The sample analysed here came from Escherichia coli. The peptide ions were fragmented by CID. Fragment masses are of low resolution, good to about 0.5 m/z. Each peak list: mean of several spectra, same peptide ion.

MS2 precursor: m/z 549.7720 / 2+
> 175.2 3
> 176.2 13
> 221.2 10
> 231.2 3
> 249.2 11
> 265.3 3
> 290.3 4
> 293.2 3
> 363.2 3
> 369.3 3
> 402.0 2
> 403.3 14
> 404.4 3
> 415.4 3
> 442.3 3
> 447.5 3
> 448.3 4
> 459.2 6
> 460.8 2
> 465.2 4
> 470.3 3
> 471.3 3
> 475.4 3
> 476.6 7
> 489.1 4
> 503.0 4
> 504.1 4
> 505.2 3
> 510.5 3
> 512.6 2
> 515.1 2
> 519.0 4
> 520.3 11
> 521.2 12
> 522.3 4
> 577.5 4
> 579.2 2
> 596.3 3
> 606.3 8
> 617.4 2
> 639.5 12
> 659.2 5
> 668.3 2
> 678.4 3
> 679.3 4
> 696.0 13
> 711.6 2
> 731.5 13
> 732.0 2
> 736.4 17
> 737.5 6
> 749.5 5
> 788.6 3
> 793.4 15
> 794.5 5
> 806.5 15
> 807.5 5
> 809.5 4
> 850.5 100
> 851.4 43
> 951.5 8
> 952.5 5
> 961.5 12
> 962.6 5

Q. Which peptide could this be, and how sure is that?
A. FTGGWFIDR
Estimated probability: 0.99

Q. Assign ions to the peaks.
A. 850.5 y7; 851.4 y7+i; 736.4 y5; 793.4 y6; 403.3 y3; 249.2 b2; 221.2 a2; 951.5 y8; 737.5 y5+i; 952.5 y8+i; 794.5 y6+i; 290.3 y2; 809.5 b7; 404.4 y3+i; 231.2 b2-H2O; 175.2 y1; 363.2 b4; 678.4 b6-H2O; 668.3 a6

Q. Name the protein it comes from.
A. Inner membrane protein YbjJ (ybjJ, P75810), residues 269 to 277.

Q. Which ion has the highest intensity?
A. m/z 850.5 is due to y7, that is, the last 7 residues (GGWFIDR), charge 1+.